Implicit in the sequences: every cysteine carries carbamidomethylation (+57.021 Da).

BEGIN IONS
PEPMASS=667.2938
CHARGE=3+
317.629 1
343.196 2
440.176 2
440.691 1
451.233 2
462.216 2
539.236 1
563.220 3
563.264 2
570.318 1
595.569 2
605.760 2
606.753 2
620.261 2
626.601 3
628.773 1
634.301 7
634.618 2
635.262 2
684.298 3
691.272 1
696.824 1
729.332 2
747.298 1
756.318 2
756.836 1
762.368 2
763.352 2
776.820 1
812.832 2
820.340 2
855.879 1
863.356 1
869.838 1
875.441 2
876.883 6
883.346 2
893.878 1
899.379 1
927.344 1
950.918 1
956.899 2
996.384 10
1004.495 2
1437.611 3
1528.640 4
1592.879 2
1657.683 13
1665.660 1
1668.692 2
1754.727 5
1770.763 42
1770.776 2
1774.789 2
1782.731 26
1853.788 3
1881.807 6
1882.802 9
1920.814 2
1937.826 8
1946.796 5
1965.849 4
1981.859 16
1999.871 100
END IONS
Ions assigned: 1528.640 [y13], 1657.683 [y14], 1770.763 [y15], 343.196 [b4], 1853.788 [b17], 756.318 [y13-17(2+)], 820.340 [y14-18(2+)], 876.883 [y15-18(2+)], 1999.871 [precursor]
Rank 1: GTAIEYATGCDIDWNEGK
Confidence: 60%

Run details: The origin of the sample is Mus musculus. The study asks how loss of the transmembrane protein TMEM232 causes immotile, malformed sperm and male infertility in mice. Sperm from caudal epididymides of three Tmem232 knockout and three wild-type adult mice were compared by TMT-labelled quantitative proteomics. The sample: material: sperm from caudal epididymis; time: 8 weeks old; multiplexed genotypes: Tmem232 knockout and wild type. The enzyme used for digestion was trypsin. Acquired on timsTOF Pro. The peak lists were processed by MaxQuant, which moves fragments of known charge to their 1+ m/z.